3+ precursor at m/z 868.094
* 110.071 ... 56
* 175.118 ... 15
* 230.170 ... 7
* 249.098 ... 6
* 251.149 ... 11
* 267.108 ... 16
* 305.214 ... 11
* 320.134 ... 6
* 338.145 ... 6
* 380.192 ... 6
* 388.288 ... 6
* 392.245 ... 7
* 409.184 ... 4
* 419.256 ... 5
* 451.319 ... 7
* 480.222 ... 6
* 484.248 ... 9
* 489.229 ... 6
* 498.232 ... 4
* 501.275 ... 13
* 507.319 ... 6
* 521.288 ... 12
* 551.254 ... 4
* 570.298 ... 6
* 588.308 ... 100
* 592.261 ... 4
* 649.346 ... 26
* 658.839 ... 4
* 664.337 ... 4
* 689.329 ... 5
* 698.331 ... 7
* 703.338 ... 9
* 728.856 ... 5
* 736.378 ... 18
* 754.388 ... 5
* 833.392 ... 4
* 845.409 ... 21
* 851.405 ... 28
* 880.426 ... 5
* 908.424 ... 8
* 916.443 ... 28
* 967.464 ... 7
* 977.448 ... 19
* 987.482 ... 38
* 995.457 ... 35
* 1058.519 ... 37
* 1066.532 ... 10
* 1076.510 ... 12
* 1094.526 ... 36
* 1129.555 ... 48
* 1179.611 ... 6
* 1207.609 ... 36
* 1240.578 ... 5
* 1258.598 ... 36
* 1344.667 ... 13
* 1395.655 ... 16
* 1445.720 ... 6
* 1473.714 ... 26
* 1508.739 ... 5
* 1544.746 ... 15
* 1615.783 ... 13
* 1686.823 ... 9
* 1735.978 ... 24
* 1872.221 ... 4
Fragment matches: y1 +R at 175.118, y5 at 501.275, y6 +S at 588.308, y7 +D at 703.338, y9 +AA at 845.409, y10 +A at 916.443, y11 +A at 987.482, y12 +A at 1058.519, y13 +A at 1129.555, y14 +E at 1258.598, y15 +H at 1395.655, y15^2 at 698.331, y16 +L at 1508.739, b1 +[+304.2071]-S at 392.245, b2 +E at 521.288, b3 +Q at 649.346, b4 +S at 736.378, b5 +N[+0.9840] at 851.405, b6 +G at 908.424, b7 +S at 995.457, b8 +V at 1094.526, b9 +L at 1207.609, b10 +H at 1344.667, b11 +E at 1473.714, b12 +A at 1544.746, b13 +A at 1615.783, b14 +A at 1686.823, y5-NH3 at 484.248, y6-H2O at 570.298, y14-H2O at 1240.578, y15-H2O^2 at 689.329, b5-H2O at 833.392, b8-H2O at 1076.510, a6 at 880.426, a7 at 967.464, a8 at 1066.532, a9 at 1179.611, a11 at 1445.720, int(HE-H2O) at 249.098, int(LH) at 251.149, int(HE) at 267.108, int(HEA-H2O) at 320.134, int(HEA) at 338.145, int(LHE) at 380.192, int(HEAA) at 409.184, immonium H at 110.071, intact tag at 305.214
Possible sequences: {"[+304.2071]-SEQSN[+0.9840]GSVLHEAAAAAADSPAGTR": 0.99}
Chemical formula: C100[13C]7H173N31[15N]2O42
Calculated mass: 2601.2591 Da
Cleavages seen: 19 of 23
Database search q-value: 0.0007
From protein: Junctophilin-1 (Jph1, Q9ET80)
Protein positions: 168-191
Taxon: Mus musculus

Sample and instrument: Sample: Mus musculus. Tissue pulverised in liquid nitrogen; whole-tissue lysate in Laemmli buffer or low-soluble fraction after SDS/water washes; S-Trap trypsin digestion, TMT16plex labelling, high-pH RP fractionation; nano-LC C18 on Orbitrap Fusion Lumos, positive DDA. Digestion enzyme: trypsin. Mass spectrometer: Orbitrap Fusion Lumos.